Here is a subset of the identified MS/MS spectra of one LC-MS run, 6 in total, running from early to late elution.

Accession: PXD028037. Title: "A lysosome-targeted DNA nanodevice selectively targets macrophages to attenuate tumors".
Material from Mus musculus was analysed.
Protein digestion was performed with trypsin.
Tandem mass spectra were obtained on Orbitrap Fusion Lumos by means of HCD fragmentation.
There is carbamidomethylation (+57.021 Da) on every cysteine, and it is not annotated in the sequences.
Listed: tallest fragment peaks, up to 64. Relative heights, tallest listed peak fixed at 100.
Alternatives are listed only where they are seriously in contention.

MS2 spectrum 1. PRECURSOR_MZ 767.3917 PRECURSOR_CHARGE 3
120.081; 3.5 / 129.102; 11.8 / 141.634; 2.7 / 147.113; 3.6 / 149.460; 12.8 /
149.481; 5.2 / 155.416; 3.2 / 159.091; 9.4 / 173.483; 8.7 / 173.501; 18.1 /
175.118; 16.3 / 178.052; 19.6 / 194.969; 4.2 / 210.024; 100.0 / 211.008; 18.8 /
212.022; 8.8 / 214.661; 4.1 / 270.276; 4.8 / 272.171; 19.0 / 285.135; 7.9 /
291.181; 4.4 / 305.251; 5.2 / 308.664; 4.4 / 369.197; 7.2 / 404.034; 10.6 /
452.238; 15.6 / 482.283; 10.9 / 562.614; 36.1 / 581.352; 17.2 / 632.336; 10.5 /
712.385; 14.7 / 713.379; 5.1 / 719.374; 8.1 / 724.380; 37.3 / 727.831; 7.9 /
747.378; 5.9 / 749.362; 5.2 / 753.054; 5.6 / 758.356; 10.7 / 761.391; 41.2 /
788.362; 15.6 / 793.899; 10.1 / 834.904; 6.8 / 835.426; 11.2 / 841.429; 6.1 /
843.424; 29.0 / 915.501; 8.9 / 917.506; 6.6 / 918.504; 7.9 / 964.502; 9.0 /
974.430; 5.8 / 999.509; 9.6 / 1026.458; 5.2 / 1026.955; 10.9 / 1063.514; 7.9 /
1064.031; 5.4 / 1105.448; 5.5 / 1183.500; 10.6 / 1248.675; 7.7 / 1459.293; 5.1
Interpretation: ESRLEVQQLQADRDSLQER
Confidence in the match: 0.90
Other possibilities: none
Matched intensity: 25%
Source protein: Nestin (Nes, Q6P5H2)
Assigned peaks:
120.081; 3.5 <?> / 129.102; 11.8 <?> / 141.634; 2.7 <?> / 147.113; 3.6 <?> / 149.460; 12.8 <?> /
149.481; 5.2 <?> / 155.416; 3.2 <?> / 159.091; 9.4 <?> / 173.483; 8.7 <?> / 173.501; 18.1 <?> /
175.118; 16.3 <y1> / 178.052; 19.6 <?> / 194.969; 4.2 <?> / 210.024; 100.0 <?> / 211.008; 18.8 <?> /
212.022; 8.8 <?> / 214.661; 4.1 <?> / 270.276; 4.8 <?> / 272.171; 19.0 <?> / 285.135; 7.9 <?> /
291.181; 4.4 <?> / 305.251; 5.2 <?> / 308.664; 4.4 <?> / 369.197; 7.2 <?> / 404.034; 10.6 <?> /
452.238; 15.6 <y7++> / 482.283; 10.9 <?> / 562.614; 36.1 <?> / 581.352; 17.2 <?> / 632.336; 10.5 <y5> /
712.385; 14.7 <?> / 713.379; 5.1 <?> / 719.374; 8.1 <?> / 724.380; 37.3 <y18+++> / 727.831; 7.9 <?> /
747.378; 5.9 <?> / 749.362; 5.2 <?> / 753.054; 5.6 <?> / 758.356; 10.7 <?> / 761.391; 41.2 <precursor-H2O+++> /
788.362; 15.6 <?> / 793.899; 10.1 <y13++> / 834.904; 6.8 <b14++> / 835.426; 11.2 <?> / 841.429; 6.1 <?> /
843.424; 29.0 <y14++> / 915.501; 8.9 <?> / 917.506; 6.6 <?> / 918.504; 7.9 <?> / 964.502; 9.0 <y16++> /
974.430; 5.8 <?> / 999.509; 9.6 <?> / 1026.458; 5.2 <?> / 1026.955; 10.9 <?> / 1063.514; 7.9 <b18++> /
1064.031; 5.4 <?> / 1105.448; 5.5 <?> / 1183.500; 10.6 <?> / 1248.675; 7.7 <?> / 1459.293; 5.1 <?>

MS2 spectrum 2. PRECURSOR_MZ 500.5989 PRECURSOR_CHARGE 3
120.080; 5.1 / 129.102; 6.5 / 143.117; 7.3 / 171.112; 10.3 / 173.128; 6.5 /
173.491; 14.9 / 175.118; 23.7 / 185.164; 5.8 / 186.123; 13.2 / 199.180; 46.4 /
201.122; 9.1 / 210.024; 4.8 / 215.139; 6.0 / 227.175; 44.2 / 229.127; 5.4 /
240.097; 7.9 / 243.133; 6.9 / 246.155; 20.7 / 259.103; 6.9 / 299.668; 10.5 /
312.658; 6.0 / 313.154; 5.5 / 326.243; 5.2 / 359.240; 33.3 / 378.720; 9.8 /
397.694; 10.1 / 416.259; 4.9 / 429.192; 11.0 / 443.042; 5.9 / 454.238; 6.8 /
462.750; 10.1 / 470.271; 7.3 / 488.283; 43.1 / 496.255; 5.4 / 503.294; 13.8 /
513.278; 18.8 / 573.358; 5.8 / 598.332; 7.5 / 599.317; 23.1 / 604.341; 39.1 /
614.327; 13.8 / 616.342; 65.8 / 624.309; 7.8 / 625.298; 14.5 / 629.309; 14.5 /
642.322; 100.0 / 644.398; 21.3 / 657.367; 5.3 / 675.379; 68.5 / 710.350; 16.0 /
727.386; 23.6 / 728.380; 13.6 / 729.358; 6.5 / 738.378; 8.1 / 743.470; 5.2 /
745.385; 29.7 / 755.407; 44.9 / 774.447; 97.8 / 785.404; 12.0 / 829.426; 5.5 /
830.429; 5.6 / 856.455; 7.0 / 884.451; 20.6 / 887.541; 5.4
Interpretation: QRVEELEQELAR
Confidence in the match: 0.99
Other possibilities: none
Matched intensity: 47%
Source protein: Ubiquitin-like modifier-activating enzyme 5 (Uba5, Q8VE47)
Assigned peaks:
120.080; 5.1 <?> / 129.102; 6.5 <?> / 143.117; 7.3 <?> / 171.112; 10.3 <?> / 173.128; 6.5 <?> /
173.491; 14.9 <?> / 175.118; 23.7 <y1> / 185.164; 5.8 <?> / 186.123; 13.2 <?> / 199.180; 46.4 <?> /
201.122; 9.1 <?> / 210.024; 4.8 <?> / 215.139; 6.0 <internal EL-CO> / 227.175; 44.2 <?> / 229.127; 5.4 <y2-NH3> /
240.097; 7.9 <?> / 243.133; 6.9 <internal EL> / 246.155; 20.7 <y2> / 259.103; 6.9 <?> / 299.668; 10.5 <y5-H2O++> /
312.658; 6.0 <b5-H2O++> / 313.154; 5.5 <b5-NH3++> / 326.243; 5.2 <?> / 359.240; 33.3 <y3> / 378.720; 9.8 <?> /
397.694; 10.1 <?> / 416.259; 4.9 <?> / 429.192; 11.0 <?> / 443.042; 5.9 <?> / 454.238; 6.8 <?> /
462.750; 10.1 <?> / 470.271; 7.3 <y4-H2O> / 488.283; 43.1 <y4> / 496.255; 5.4 <b4-NH3> / 503.294; 13.8 <?> /
513.278; 18.8 <b4> / 573.358; 5.8 <?> / 598.332; 7.5 <y5-H2O> / 599.317; 23.1 <y5-NH3> / 604.341; 39.1 <?> /
614.327; 13.8 <a5> / 616.342; 65.8 <y5> / 624.309; 7.8 <b5-H2O> / 625.298; 14.5 <b5-NH3> / 629.309; 14.5 <?> /
642.322; 100.0 <b5> / 644.398; 21.3 <?> / 657.367; 5.3 <?> / 675.379; 68.5 <?> / 710.350; 16.0 <?> /
727.386; 23.6 <?> / 728.380; 13.6 <?> / 729.358; 6.5 <?> / 738.378; 8.1 <b6-NH3> / 743.470; 5.2 <?> /
745.385; 29.7 <y6> / 755.407; 44.9 <b6> / 774.447; 97.8 <?> / 785.404; 12.0 <?> / 829.426; 5.5 <?> /
830.429; 5.6 <?> / 856.455; 7.0 <a7> / 884.451; 20.6 <b7> / 887.541; 5.4 <?>
Likely also present: SGNVAELALK (2+), giving b3 259.10, y5 573.36, y6 644.40, y7 743.47

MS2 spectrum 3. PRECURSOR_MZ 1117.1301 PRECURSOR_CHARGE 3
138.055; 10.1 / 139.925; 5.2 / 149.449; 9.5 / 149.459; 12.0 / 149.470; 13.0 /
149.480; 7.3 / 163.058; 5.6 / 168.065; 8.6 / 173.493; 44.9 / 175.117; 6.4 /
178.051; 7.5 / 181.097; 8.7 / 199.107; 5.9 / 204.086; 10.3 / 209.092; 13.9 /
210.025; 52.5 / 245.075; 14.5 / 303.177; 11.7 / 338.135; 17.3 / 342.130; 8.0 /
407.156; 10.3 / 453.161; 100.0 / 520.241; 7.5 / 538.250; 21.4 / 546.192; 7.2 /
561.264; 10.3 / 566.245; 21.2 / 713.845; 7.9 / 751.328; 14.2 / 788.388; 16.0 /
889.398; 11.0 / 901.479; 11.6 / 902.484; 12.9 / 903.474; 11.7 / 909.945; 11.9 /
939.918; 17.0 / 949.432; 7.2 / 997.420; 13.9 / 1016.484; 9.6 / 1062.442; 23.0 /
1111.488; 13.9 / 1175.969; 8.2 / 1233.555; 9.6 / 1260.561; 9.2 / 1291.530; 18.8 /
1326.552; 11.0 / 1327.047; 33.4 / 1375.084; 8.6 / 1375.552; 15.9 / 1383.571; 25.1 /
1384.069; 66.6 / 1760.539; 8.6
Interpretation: EPEDINADDEVEDTCDNKEDDLGAVEEQR
Confidence in the match: 0.90
Other possibilities: none
Matched intensity: 56%
Source protein: Oxysterol-binding protein (Osbpl11, G5E8A0)
Assigned peaks:
138.055; 10.1 <?> / 139.925; 5.2 <?> / 149.449; 9.5 <?> / 149.459; 12.0 <?> / 149.470; 13.0 <?> /
149.480; 7.3 <?> / 163.058; 5.6 <?> / 168.065; 8.6 <?> / 173.493; 44.9 <?> / 175.117; 6.4 <y1> /
178.051; 7.5 <?> / 181.097; 8.7 <?> / 199.107; 5.9 <a2> / 204.086; 10.3 <?> / 209.092; 13.9 <b2-H2O> /
210.025; 52.5 <?> / 245.075; 14.5 <internal ED> / 303.177; 11.7 <y2> / 338.135; 17.3 <b3-H2O> / 342.130; 8.0 <internal PED> /
407.156; 10.3 <?> / 453.161; 100.0 <b4-H2O> / 520.241; 7.5 <?> / 538.250; 21.4 <?> / 546.192; 7.2 <?> /
561.264; 10.3 <y4> / 566.245; 21.2 <b5-H2O> / 713.845; 7.9 <?> / 751.328; 14.2 <b7-H2O> / 788.388; 16.0 <y7> /
889.398; 11.0 <y15++> / 901.479; 11.6 <y8> / 902.484; 12.9 <y8 M+1> / 903.474; 11.7 <?> / 909.945; 11.9 <?> /
939.918; 17.0 <y16++> / 949.432; 7.2 <?> / 997.420; 13.9 <y17++> / 1016.484; 9.6 <y9> / 1062.442; 23.0 <?> /
1111.488; 13.9 <y19++> / 1175.969; 8.2 <?> / 1233.555; 9.6 <?> / 1260.561; 9.2 <y11> / 1291.530; 18.8 <?> /
1326.552; 11.0 <y23++> / 1327.047; 33.4 <y23++ M+1> / 1375.084; 8.6 <?> / 1375.552; 15.9 <?> / 1383.571; 25.1 <y24++> /
1384.069; 66.6 <y24++ M+1> / 1760.539; 8.6 <?>

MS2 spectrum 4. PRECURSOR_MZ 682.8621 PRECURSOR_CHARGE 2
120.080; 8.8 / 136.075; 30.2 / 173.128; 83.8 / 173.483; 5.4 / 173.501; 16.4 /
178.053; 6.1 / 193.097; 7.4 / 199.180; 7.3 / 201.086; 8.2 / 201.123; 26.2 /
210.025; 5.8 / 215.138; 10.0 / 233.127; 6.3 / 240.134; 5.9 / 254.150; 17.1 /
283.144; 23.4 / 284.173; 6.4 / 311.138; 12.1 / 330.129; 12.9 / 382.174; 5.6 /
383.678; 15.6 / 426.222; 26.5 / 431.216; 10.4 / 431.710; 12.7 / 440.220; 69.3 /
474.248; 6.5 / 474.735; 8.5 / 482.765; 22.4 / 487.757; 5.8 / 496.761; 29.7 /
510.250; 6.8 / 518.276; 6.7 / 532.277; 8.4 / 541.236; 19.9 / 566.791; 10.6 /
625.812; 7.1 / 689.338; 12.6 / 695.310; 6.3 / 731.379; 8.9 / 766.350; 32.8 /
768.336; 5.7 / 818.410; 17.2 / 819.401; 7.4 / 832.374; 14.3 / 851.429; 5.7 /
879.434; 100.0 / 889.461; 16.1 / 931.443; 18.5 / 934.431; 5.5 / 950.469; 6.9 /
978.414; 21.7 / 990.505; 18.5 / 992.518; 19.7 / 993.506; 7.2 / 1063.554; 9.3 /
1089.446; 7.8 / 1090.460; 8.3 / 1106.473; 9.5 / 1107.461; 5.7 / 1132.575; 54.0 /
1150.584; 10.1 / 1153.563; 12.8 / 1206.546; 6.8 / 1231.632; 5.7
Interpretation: ASSAHSPQLIASVP
Confidence in the match: 0.90
Other possibilities: none
Matched intensity: 41%
Assigned peaks:
120.080; 8.8 <?> / 136.075; 30.2 <?> / 173.128; 83.8 <?> / 173.483; 5.4 <?> / 173.501; 16.4 <?> /
178.053; 6.1 <?> / 193.097; 7.4 <?> / 199.180; 7.3 <?> / 201.086; 8.2 <?> / 201.123; 26.2 <?> /
210.025; 5.8 <?> / 215.138; 10.0 <y2> / 233.127; 6.3 <?> / 240.134; 5.9 <?> / 254.150; 17.1 <?> /
283.144; 23.4 <?> / 284.173; 6.4 <?> / 311.138; 12.1 <?> / 330.129; 12.9 <?> / 382.174; 5.6 <?> /
383.678; 15.6 <b8++> / 426.222; 26.5 <?> / 431.216; 10.4 <b9-H2O++> / 431.710; 12.7 <b9-NH3++> / 440.220; 69.3 <b9++> /
474.248; 6.5 <?> / 474.735; 8.5 <?> / 482.765; 22.4 <?> / 487.757; 5.8 <b10-H2O++> / 496.761; 29.7 <b10++> /
510.250; 6.8 <?> / 518.276; 6.7 <?> / 532.277; 8.4 <b11++> / 541.236; 19.9 <b6> / 566.791; 10.6 <b12-H2O++> /
625.812; 7.1 <?> / 689.338; 12.6 <?> / 695.310; 6.3 <?> / 731.379; 8.9 <?> / 766.350; 32.8 <b8> /
768.336; 5.7 <?> / 818.410; 17.2 <?> / 819.401; 7.4 <?> / 832.374; 14.3 <?> / 851.429; 5.7 <?> /
879.434; 100.0 <b9> / 889.461; 16.1 <?> / 931.443; 18.5 <?> / 934.431; 5.5 <?> / 950.469; 6.9 <?> /
978.414; 21.7 <?> / 990.505; 18.5 <?> / 992.518; 19.7 <b10> / 993.506; 7.2 <?> / 1063.554; 9.3 <b11> /
1089.446; 7.8 <?> / 1090.460; 8.3 <?> / 1106.473; 9.5 <?> / 1107.461; 5.7 <?> / 1132.575; 54.0 <b12-H2O> /
1150.584; 10.1 <b12> / 1153.563; 12.8 <?> / 1206.546; 6.8 <?> / 1231.632; 5.7 <?>
Likely also present: TVYFAEEVQCEGNSFHK (3+), giving b2 201.12, y2 284.17, y4 518.28, y6 689.34, y8 978.41, y9 1106.47

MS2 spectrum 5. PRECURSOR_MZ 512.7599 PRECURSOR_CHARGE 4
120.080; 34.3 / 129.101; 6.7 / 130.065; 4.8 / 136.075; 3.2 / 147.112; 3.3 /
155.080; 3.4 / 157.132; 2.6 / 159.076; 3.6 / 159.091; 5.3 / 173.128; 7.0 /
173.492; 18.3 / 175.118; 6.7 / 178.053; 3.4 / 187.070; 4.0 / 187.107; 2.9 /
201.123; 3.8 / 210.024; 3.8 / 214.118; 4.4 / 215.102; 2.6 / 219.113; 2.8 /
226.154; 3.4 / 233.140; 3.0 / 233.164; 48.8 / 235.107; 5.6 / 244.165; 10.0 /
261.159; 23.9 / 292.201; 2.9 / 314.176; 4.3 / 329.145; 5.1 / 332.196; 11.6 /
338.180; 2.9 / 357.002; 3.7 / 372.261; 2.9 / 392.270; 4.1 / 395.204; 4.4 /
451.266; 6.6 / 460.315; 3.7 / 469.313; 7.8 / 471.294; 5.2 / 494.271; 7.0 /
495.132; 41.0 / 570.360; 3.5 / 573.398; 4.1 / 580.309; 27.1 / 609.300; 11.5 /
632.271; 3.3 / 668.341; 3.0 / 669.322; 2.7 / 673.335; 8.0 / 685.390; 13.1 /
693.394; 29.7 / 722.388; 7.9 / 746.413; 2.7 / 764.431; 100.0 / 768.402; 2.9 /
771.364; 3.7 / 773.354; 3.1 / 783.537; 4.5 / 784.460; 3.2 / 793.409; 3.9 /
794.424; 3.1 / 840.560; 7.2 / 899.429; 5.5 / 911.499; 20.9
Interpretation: FSMPGFKGEGPEVDVNLPK
Confidence in the match: 0.90
Other possibilities: none
Matched intensity: 15%
Source protein: AHNAK nucleoprotein (Ahnak, E9Q616)
Assigned peaks:
120.080; 34.3 <imm F> / 129.101; 6.7 <y1-H2O> / 130.065; 4.8 <?> / 136.075; 3.2 <?> / 147.112; 3.3 <y1> /
155.080; 3.4 <?> / 157.132; 2.6 <?> / 159.076; 3.6 <?> / 159.091; 5.3 <?> / 173.128; 7.0 <?> /
173.492; 18.3 <?> / 175.118; 6.7 <?> / 178.053; 3.4 <?> / 187.070; 4.0 <?> / 187.107; 2.9 <?> /
201.123; 3.8 <?> / 210.024; 3.8 <?> / 214.118; 4.4 <?> / 215.102; 2.6 <?> / 219.113; 2.8 <?> /
226.154; 3.4 <y2-H2O> / 233.140; 3.0 <?> / 233.164; 48.8 <?> / 235.107; 5.6 <b2> / 244.165; 10.0 <y2> /
261.159; 23.9 <?> / 292.201; 2.9 <?> / 314.176; 4.3 <?> / 329.145; 5.1 <?> / 332.196; 11.6 <?> /
338.180; 2.9 <?> / 357.002; 3.7 <?> / 372.261; 2.9 <?> / 392.270; 4.1 <?> / 395.204; 4.4 <?> /
451.266; 6.6 <?> / 460.315; 3.7 <?> / 469.313; 7.8 <?> / 471.294; 5.2 <y4> / 494.271; 7.0 <?> /
495.132; 41.0 <?> / 570.360; 3.5 <y5> / 573.398; 4.1 <?> / 580.309; 27.1 <?> / 609.300; 11.5 <?> /
632.271; 3.3 <?> / 668.341; 3.0 <?> / 669.322; 2.7 <?> / 673.335; 8.0 <?> / 685.390; 13.1 <y6> /
693.394; 29.7 <?> / 722.388; 7.9 <?> / 746.413; 2.7 <?> / 764.431; 100.0 <?> / 768.402; 2.9 <?> /
771.364; 3.7 <?> / 773.354; 3.1 <?> / 783.537; 4.5 <?> / 784.460; 3.2 <y7> / 793.409; 3.9 <y15++> /
794.424; 3.1 <?> / 840.560; 7.2 <?> / 899.429; 5.5 <?> / 911.499; 20.9 <?>

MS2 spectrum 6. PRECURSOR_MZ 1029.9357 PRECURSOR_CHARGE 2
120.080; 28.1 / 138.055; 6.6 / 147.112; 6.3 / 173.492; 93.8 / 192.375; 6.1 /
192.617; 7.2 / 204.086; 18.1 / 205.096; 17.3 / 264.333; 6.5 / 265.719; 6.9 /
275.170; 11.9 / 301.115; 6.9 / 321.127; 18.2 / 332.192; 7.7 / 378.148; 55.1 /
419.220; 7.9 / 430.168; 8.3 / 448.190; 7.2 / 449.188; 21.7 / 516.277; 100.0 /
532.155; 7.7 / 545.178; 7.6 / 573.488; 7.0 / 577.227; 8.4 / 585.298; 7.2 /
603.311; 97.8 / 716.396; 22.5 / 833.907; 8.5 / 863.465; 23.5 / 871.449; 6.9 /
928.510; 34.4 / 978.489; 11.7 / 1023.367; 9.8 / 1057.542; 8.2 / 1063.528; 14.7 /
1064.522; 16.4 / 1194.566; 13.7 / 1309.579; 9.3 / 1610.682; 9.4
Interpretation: (ac)-MFGAGDEDDTDFLSPSGGAK
Confidence in the match: 0.99
Other possibilities: none
Matched intensity: 62%
Source protein: FK506-binding protein 15 (Fkbp15, Q6P9Q6)
Assigned peaks:
120.080; 28.1 <imm F> / 138.055; 6.6 <?> / 147.112; 6.3 <y1> / 173.492; 93.8 <?> / 192.375; 6.1 <?> /
192.617; 7.2 <?> / 204.086; 18.1 <?> / 205.096; 17.3 <internal FG> / 264.333; 6.5 <?> / 265.719; 6.9 <?> /
275.170; 11.9 <y3> / 301.115; 6.9 <internal GAGD> / 321.127; 18.2 <b2> / 332.192; 7.7 <y4> / 378.148; 55.1 <b3> /
419.220; 7.9 <y5> / 430.168; 8.3 <?> / 448.190; 7.2 <?> / 449.188; 21.7 <b4> / 516.277; 100.0 <y6> /
532.155; 7.7 <?> / 545.178; 7.6 <?> / 573.488; 7.0 <?> / 577.227; 8.4 <?> / 585.298; 7.2 <y7-H2O> /
603.311; 97.8 <y7> / 716.396; 22.5 <y8> / 833.907; 8.5 <?> / 863.465; 23.5 <y9> / 871.449; 6.9 <?> /
928.510; 34.4 <?> / 978.489; 11.7 <y10> / 1023.367; 9.8 <?> / 1057.542; 8.2 <?> / 1063.528; 14.7 <?> /
1064.522; 16.4 <?> / 1194.566; 13.7 <y12> / 1309.579; 9.3 <y13> / 1610.682; 9.4 <y16>